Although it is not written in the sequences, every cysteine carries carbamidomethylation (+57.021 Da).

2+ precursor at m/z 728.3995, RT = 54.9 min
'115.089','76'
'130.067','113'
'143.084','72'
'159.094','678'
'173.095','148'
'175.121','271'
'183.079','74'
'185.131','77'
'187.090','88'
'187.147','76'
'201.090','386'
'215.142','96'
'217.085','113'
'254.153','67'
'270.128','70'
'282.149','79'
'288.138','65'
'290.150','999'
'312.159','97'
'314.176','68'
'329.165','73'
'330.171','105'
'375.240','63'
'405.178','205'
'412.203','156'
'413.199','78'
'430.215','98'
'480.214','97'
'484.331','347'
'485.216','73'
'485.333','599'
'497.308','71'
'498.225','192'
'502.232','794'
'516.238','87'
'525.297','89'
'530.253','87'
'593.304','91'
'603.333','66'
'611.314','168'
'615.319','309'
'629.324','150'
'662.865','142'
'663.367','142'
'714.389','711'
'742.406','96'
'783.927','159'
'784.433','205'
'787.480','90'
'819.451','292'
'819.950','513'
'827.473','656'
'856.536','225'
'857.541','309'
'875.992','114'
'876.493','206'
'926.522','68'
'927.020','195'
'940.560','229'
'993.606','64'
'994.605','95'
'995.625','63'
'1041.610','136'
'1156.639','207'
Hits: {"EAVDTLIVIPN(deam)DR": 0.99}
Modified residues: deamidation on N11
Monoisotopic mass: 1454.7617 Da
Mass error: +15.6 ppm
Organism: Brochothrix thermosphacta
Observed mass: 1454.784 Da
Order not fixed by the main ion series: E1-A2
Peak identities: {"a2": 173.095, "y1": 175.121, "b2-H2O": 183.079, "internal TL-CO": 187.147, "b2": 201.090, "internal TL": 215.142, "internal DT": 217.085, "b3-H2O": 282.149, "y2": 290.150, "internal DTL-H2O": 312.159, "internal DTL": 330.171, "y3": 405.178, "b5-H2O": 498.225, "y4": 502.232, "b5": 516.238, "b6-H2O": 611.314, "y5": 615.319, "b6": 629.324, "y6": 714.389, "b7": 742.406, "y7": 827.473, "y8": 940.560, "y9": 1041.610, "y10": 1156.639}

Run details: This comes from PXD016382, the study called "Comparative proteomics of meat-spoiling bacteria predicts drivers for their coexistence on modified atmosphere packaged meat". Experimental condition: material: bacterial cells; medium: meat simulation medium; time: exponential growth phase. Protease for the digest: trypsin. Spectra were recorded on Q Exactive HF-X using HCD fragmentation.